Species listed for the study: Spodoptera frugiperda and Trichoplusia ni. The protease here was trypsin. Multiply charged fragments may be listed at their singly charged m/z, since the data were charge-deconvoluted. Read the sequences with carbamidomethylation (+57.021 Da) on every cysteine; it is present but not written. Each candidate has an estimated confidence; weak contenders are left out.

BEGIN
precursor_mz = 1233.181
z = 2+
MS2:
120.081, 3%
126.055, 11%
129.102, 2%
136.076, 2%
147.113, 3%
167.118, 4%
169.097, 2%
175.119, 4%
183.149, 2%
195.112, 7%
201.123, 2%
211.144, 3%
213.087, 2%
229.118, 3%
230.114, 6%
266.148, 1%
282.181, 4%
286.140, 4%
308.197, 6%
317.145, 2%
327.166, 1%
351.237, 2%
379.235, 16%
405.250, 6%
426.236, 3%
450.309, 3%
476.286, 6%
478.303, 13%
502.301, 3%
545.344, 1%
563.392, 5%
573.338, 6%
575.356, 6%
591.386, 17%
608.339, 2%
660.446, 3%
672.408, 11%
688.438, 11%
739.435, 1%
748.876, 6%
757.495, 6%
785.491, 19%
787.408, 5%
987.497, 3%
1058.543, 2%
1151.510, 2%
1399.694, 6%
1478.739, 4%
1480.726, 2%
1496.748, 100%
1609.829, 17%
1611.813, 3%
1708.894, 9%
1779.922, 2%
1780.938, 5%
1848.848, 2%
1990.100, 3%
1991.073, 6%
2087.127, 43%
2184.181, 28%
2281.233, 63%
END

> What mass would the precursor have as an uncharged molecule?
Evaluating 2 × (m/z − 1.00728) gives 2464.347 Da.

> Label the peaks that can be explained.
175.119 (y1 +R), 987.497 (y10), 1399.694 (y14), 1496.748 (y15 +P), 748.876 (y15^2+), 1609.829 (y16 +L), 1708.894 (y17 +V), 1779.922 (y18 +A), 2087.127 (y21 +PPL), 2184.181 (y22 +P), 2281.233 (y23 +P), 282.181 (b3 +LAP), 379.235 (b4 +P), 476.286 (b5 +P), 573.338 (b6 +P), 1478.739 (y15-H2O), 167.118 (b2-H2O), 351.237 (a4), 545.344 (a6), 169.097 (int. AP), 183.149 (int. PL-CO), 195.112 (int. PP), 211.144 (int. PL), 266.148 (int. APP), 308.197 (int. PPL), 405.250 (int. PPPL), 478.303 (int. PPLAV), 502.301 (int. PPPPL), 575.356 (int. PPPLAV), 591.386 (int. PPLAVL), 1780.938 (y18 isotope)

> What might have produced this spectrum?
LAPPPPLAVLPPVSEAEGWAALGGR
Certainty: 99%
Other candidates: none